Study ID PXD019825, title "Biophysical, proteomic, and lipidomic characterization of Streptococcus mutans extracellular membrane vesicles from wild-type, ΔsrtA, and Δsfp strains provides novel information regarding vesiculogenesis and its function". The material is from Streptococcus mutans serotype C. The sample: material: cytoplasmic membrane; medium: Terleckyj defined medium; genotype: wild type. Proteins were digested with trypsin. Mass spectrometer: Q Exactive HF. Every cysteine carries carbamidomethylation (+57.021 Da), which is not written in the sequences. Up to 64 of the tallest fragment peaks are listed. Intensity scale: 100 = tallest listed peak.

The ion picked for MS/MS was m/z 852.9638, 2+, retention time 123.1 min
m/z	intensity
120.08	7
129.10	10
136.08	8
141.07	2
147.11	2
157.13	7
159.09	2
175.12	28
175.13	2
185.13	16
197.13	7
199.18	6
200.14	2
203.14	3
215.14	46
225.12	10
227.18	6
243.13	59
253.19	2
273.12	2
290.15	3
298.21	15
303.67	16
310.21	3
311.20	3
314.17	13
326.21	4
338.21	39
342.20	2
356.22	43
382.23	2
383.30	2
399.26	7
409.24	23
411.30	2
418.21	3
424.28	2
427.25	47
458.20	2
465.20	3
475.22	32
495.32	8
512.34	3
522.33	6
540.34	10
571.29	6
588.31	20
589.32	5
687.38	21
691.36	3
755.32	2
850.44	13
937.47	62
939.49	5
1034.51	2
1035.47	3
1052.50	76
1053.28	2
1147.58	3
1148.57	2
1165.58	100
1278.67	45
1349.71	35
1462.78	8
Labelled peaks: 136.08 imm Y; 157.13 int(LA-CO); 175.12 y1; 185.13 int(LA); 199.18 int(LL-CO); 215.14 a2; 225.12 b2-H2O; 227.18 int(LL); 243.13 b2; 273.12 y2-NH3; 290.15 y2; 298.21 int(LLA); 338.21 b3-H2O; 342.20 int(ILD); 356.22 b3; 399.26 a4; 409.24 b4-H2O; 411.30 int(LLAI); 418.21 y3; 427.25 b4; 458.20 y4-NH3; 465.20 int(DSYV); 475.22 y4; 512.34 a5; 522.33 b5-H2O; 540.34 b5; 571.29 y5-NH3; 588.31 y5; 687.38 y6; 850.44 y7; 937.47 y8; 1035.47 y9-NH3; 1052.50 y9; 1147.58 y10-H2O; 1148.57 y10-NH3; 1165.58 y10; 1278.67 y11; 1349.71 y12; 1462.78 y13
Peptide call: ELLAILDSYVIGQDR, 0.99
Modifications: none; Chemical formula: C76H125N19O25; Monoisotopic mass: 1703.9094 Da; Precursor mass error: +2.1 ppm; Share of listed intensity explained: 88%; Cleavages seen: 13 of 14; Species: Streptococcus mutans; Observed mass: 1703.913 Da